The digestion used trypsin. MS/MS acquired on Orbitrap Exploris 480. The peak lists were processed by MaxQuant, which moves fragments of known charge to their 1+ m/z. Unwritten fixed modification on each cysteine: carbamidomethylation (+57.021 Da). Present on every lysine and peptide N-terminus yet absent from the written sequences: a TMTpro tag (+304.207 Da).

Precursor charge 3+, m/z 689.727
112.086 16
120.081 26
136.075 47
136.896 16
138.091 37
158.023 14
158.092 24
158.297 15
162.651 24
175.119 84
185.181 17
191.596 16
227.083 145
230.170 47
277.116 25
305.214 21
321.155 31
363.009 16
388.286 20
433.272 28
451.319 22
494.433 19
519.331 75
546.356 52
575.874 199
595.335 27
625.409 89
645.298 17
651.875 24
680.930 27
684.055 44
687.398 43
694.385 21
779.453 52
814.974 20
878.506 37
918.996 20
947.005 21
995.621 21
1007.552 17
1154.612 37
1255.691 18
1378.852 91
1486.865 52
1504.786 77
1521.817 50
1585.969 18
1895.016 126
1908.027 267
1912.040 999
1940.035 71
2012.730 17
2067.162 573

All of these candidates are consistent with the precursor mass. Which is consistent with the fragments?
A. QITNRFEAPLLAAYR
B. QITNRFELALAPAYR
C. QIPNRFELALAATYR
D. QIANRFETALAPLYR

Best fit: C

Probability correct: 99%
Peaks accounted for: {"175.119": "y1+", "694.385": "y6+", "878.506": "y8+", "1007.552": "y9+", "1154.612": "y10+", "1521.817": "y13+", "433.272": "b1+", "546.356": "b2+", "595.335": "b7++", "651.875": "b8++", "687.398": "b9++", "1486.865": "b10+", "779.453": "b11++", "814.974": "b12++", "158.092": "y1-NH3+", "321.155": "y2-NH3+", "1504.786": "y13-NH3+", "684.055": "parent-NH3+++", "2067.162": "parent+", "112.086": "immonium R-NH3", "120.081": "immonium F", "136.075": "immonium Y", "305.214": "whole tag"}